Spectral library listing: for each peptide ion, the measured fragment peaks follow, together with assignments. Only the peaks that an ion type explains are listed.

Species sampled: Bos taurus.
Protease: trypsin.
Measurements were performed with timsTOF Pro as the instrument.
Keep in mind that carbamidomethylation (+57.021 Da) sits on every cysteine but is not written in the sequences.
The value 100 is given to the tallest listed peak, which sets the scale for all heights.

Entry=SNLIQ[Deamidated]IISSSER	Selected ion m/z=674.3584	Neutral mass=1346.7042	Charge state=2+
m/z       Relative  annotation
315.167   35        b3
411.221   10        b4-17
428.253   12        b4
478.220   19        y4
557.293   44        b5
565.259   61        y5
573.818   14        y10(2+)
670.375   36        b6
678.337   69        y6
791.424   55        y7
920.472   100       y8
1033.558  13        y9
Probability correct: 0.99

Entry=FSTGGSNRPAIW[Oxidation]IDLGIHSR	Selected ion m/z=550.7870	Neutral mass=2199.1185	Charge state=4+
m/z       Relative  annotation
399.211   47        y3
455.757   32        y8(2+)
512.297   23        y4
556.793   26        y9(2+)
569.315   83        y5
622.333   57        y17(3+)
622.666   77        y17(3+) isotope
656.011   100       y18(3+)
682.399   21        y6
685.022   29        y19(3+)
685.352   42        y19(3+) isotope
797.422   63        y7
910.512   38        y8
924.485   20        y17-17(2+)
932.991   27        y17(2+)
Probability correct: 0.85

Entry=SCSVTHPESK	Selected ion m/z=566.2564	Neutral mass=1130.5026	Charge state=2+
m/z       Relative  annotation
234.146   7         y2
248.073   8         b2
317.094   5         b3-18
335.103   10        b3
434.168   5         b4
442.724   6         y8(2+)
460.241   72        y4
517.213   5         b5-18
522.741   14        y9(2+)
535.216   7         b5
557.254   45        precursor-18(2+)
579.287   10        y5-18
597.302   13        y5
644.281   6         a6
654.264   11        b6-18
672.278   21        b6
698.348   38        y6
797.416   11        y7
884.449   100       y8
Probability correct: 0.99